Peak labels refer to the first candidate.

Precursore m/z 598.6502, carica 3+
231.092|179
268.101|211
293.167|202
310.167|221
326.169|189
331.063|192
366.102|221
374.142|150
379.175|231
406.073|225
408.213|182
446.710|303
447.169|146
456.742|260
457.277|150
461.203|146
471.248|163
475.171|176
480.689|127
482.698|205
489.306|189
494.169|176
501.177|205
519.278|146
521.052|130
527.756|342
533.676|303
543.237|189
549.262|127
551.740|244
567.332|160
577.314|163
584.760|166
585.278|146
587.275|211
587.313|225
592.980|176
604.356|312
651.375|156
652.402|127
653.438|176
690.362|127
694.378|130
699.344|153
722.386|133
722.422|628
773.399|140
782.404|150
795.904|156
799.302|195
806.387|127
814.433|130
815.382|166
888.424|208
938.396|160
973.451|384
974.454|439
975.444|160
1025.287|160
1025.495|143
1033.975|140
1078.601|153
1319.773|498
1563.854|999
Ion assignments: 651.375 -> y5+; 722.422 -> y6+ +A; 1078.601 -> y10+; 1319.773 -> y12+ +LK; 1563.854 -> y14+ +DE; 475.171 -> b4+; 973.451 -> b9+; 795.904 -> b14++; 527.756 -> b10-H2O++; 592.980 -> precursor-NH3+++; 974.454 -> b9+ 13C
Ranked matches:
#1 TEDELKAEGVAYK(cam)VGK, probability 0.35
Measured neutral mass: 1792.929 Da

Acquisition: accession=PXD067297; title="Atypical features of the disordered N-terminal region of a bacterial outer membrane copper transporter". This one is from Caulobacter vibrioides NA1000. Recorded for this sample: strain: NA1000; medium: PYE. The enzyme used for digestion was trypsin. Spectra were acquired on timsTOF Pro.